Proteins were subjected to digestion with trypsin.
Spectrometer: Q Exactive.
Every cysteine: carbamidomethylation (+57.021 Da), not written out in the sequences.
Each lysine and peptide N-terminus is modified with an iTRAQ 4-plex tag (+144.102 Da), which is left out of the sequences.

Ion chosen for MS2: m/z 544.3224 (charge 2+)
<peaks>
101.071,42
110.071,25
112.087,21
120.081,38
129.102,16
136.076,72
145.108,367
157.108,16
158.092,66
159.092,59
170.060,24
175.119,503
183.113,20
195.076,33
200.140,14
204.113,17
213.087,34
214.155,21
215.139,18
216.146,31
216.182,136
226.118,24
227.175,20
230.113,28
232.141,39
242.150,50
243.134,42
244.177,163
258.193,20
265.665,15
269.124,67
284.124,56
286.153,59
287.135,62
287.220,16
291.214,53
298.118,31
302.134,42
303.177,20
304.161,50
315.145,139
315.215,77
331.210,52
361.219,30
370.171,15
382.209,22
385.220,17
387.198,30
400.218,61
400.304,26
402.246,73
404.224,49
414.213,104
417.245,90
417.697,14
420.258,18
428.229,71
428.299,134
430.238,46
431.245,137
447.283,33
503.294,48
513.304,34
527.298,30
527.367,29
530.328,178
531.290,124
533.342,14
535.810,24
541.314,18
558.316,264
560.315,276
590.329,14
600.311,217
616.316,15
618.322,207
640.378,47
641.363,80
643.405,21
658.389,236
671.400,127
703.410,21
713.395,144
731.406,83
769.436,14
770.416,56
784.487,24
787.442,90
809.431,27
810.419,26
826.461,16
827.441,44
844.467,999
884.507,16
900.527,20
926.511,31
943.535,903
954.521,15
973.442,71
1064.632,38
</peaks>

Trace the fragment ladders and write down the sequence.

Precursor m/z 544.3224 at 2+ works out to 1086.630 Da neutral mass.

With water plus a proton (19.018) as the starting point, the y ladder from the C-terminus reads:
y1 175.119: +156.101 = R
y2 304.161: +129.042 = E
y3 417.245: +113.084 = L/I
y4 530.328: +113.083 = L/I
y5 658.389: +128.061 = Q
y6 844.467: +186.078 = W
From the final y ion to the full peptide (MH+): 243.17 = V with the terminal +144.10

Reading from the N-terminal end, the b series starts at a proton (1.007):
b1 244.177: +243.170 = V with the terminal +144.10
b3 558.316: +314.139 = a gap that may be Q + W (this step gives no order)
b4 671.400: +113.084 = L/I
b5 784.487: +113.087 = L/I
Interval from the last b ion to the full peptide (MH+ less H2O): 285.14 = a gap that may be E + R, or V + W (this step gives no order)

The matching sequence is VWQILER, which has a calculated mass of 1086.631 Da. Telling L from I takes more than these masses.

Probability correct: 99%
Interpreted peaks:
y6	844.467
y1	175.119
cleaved tag	145.108
b3	558.316
y5	658.389
y4	530.328
b1	244.177
int. WQ	315.145
a1	216.182
b4	671.400
y3	417.245
y5-NH3	641.363
int. WQI	428.229
y1-NH3	158.092
y2-NH3	287.135
y3-NH3	400.218
Imm-W	159.092
y2-H2O	286.153
int. QI	242.150
y2	304.161
y5-H2O	640.378
y6-NH3	827.441
Imm-Q	101.071
int. LE	243.134
y4-NH3	513.304
b5	784.487
prec-NH3 2+	535.810
Imm-R-NH3	112.087
int. QI-CO	214.155
a4	643.405
int. IL	227.175
int. WQIL	541.314
int. LE-CO	215.139
y1-H2O	157.108
y6-H2O	826.461
y4 2+	265.665